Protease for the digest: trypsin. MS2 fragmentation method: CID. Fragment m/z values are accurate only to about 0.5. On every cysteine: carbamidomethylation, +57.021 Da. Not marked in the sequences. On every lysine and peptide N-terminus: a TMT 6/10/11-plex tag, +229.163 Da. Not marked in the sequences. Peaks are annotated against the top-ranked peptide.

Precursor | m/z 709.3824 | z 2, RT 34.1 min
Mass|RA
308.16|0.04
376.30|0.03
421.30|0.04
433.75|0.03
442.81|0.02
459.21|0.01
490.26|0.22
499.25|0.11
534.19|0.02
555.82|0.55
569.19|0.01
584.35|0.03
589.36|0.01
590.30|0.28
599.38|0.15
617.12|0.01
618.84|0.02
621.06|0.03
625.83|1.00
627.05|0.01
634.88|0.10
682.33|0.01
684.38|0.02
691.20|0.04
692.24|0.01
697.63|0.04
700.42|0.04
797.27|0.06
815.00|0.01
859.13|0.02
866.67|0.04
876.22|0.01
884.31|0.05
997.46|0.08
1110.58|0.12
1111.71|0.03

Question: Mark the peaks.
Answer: y3 +SAM at 308.16, y4 +I at 421.30, y5 +L at 534.19, y6 +S at 621.06, b4 at 684.38, b5 +L at 797.27, b6 +S at 884.31, b7 +L at 997.46, b8 +I at 1110.58, precursor-18^2 at 700.42, b8 iso1 at 1111.71

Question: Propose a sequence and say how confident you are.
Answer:
#1 NDPQLSLISAM, probability 0.99

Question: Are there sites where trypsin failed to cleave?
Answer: Missed sites: 0.

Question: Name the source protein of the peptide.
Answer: Signal transducing adapter molecule 1 (STAM, Q92783), residues 121 to 131.

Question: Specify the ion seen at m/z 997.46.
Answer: For m/z 997.46, the assignment is b7: the first 7 residues (NDPQLSL), charge 1+.

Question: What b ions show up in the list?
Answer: b4, b5, b6, b7 and b8.